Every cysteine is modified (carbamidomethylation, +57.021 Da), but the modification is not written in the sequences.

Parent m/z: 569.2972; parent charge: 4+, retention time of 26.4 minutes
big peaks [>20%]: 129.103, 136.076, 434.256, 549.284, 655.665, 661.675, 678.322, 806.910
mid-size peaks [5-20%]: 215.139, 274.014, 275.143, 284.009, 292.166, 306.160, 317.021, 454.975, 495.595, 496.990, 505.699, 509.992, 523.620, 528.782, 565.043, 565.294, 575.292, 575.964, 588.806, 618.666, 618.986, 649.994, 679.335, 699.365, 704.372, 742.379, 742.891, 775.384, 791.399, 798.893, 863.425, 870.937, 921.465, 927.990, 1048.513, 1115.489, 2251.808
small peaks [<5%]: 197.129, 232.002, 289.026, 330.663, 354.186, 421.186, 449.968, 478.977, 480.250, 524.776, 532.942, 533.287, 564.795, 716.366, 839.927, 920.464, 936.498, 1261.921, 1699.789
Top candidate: [Acetyl]-YKELQEKHKQELEDMRK (moderate) / YKELQEK[Acetyl]HKQELEDMRK (very weak)
The fragments leave the site open.
Source protein: Coiled-coil domain-containing protein 91 (CCDC91, Q7Z6B0)
Precursor neutral mass: 2273.160 Da
Interpreted peaks (best match): 129.10 y1-H2O | 136.08 imm(Y) | 275.14 y4^2 | 330.66 y5-H2O^2 | 434.26 y3 | 532.94 b12^3 | 549.28 y4 | 564.80 precursor-H2O^4 | 565.04 precursor-NH3^4 | 565.29 precursor-NH3^4+i | 575.96 b13^3 | 588.81 y9^2 | 678.32 y5 | 704.37 b5 | 742.38 b11^2 | 791.40 y6 | 920.46 y7 | 921.47 y7+i | 1048.51 y8

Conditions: This one is from Homo sapiens. Proteolysis was carried out with trypsin. Which fragmentation method? HCD.